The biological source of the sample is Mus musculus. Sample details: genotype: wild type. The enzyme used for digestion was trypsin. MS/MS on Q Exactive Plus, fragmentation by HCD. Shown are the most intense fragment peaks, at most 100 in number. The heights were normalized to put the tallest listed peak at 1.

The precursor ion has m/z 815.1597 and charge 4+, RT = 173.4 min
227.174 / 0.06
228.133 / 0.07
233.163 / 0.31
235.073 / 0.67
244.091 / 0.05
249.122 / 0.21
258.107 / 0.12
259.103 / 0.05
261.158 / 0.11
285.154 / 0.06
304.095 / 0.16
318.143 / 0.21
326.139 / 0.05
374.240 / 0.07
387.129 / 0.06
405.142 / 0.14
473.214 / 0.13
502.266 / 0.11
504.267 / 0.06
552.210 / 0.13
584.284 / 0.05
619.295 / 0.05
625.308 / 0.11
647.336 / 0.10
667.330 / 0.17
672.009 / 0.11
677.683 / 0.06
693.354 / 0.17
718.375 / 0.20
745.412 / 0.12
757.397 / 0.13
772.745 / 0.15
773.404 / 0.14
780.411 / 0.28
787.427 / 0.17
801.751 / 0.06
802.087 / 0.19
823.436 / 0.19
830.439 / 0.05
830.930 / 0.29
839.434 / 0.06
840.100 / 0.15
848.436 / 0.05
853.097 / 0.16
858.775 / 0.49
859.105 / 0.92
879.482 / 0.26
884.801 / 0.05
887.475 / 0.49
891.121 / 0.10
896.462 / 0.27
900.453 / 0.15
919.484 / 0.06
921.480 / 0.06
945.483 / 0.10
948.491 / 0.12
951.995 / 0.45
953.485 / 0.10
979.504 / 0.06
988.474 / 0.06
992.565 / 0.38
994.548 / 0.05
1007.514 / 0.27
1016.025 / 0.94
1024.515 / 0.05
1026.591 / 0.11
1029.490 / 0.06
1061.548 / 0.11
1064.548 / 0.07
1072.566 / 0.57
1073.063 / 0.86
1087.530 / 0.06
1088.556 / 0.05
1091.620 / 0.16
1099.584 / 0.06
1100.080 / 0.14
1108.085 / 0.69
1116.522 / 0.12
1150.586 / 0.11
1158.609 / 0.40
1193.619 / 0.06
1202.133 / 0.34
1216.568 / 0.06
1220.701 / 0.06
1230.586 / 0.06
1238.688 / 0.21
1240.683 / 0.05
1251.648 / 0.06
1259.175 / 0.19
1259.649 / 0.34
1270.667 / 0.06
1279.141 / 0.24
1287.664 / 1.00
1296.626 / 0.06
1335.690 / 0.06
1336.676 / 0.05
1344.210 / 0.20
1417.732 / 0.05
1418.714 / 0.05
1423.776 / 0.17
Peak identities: 625.308 is y5, 900.453 is y7 +QF, 1029.490 is y8 +E, 1116.522 is y9 +S, 693.354 is y11++ +RI, 757.397 is y12++ +K, 830.930 is y13++ +F, 887.475 is y14++ +L, 951.995 is y15++ +E, 1016.025 is y16++ +Q, 677.683 is y16+++, 1072.566 is y17++ +I, 1108.085 is y18++ +A, 1158.609 is y19++ +T, 772.745 is y19+++, 1202.133 is y20++ +S, 801.751 is y20+++, 1287.664 is y22++ +GN, 858.775 is y22+++, 1344.210 is y23++ +I, 896.462 is y23+++, 1417.732 is y24++ +F, 945.483 is y24+++, 235.073 is b2 +M[+15.9949]S, 1007.514 is y16-NH3++, 1099.584 is y18-NH3++, 1193.619 is y20-NH3++, 1279.141 is y22-NH3++, 1335.690 is y23-NH3++, 258.107 is b3-CH4SO, 304.095 is b3-H2O, 405.142 is b4-H2O, 552.210 is b5-H2O, 233.163 is internal FI-CO, 249.122 is internal TF, 259.103 is internal GNS, 261.158 is internal FI, 285.154 is internal IGN, 802.087 is y20+++ isotope, 859.105 is y22+++ isotope, 1073.063 is y17++ isotope, 1100.080 is y18-NH3++ isotope
Peptide call: M[+15.9949]SSTFIGNSTAIQELFKRISEQFTAMFR at M+1
Assignment confidence: near certain
Elemental formula: C144H226N38O44S2
Backbone bonds with an ion: 18 of 27
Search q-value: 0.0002
Species: Mus musculus
Observed mass: 3256.610 Da (M+1 peak)